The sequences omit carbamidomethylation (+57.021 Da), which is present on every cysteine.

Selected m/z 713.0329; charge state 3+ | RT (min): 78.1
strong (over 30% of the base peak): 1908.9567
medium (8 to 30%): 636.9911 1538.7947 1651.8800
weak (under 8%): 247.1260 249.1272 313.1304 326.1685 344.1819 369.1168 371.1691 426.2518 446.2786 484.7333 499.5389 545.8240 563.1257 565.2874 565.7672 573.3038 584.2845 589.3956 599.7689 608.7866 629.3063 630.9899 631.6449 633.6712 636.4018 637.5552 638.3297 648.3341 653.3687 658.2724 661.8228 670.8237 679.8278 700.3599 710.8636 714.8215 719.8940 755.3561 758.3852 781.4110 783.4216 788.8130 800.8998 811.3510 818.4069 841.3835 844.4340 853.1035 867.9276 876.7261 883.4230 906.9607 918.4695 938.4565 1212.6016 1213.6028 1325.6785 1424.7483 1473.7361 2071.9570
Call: VEPCIGGVIFFHETLYQK
ID confidence: firm
Other candidates: none
Theoretical neutral mass: 2136.0714 Da; Precursor mass error: +2.6 ppm; Matched intensity: 56%; Neutral mass: 2136.077 Da; Residues the ladder does not order: V1-E2, E13-K18
Labelled peaks: 326.1685 b3 | 344.1819 int ETL | 584.2845 int PCIGGV | 636.9911 y16³⁺ | 781.4110 y6 | 918.4695 y7 | 1212.6016 y9 | 1213.6028 y9 M+1 | 1325.6785 y10 | 1424.7483 y11 | 1538.7947 y13 | 1651.8800 y14 | 1908.9567 y16

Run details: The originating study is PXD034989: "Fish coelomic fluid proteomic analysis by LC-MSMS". Digestion of the proteins employed trypsin. The experiment used timsTOF Pro as its mass spectrometer.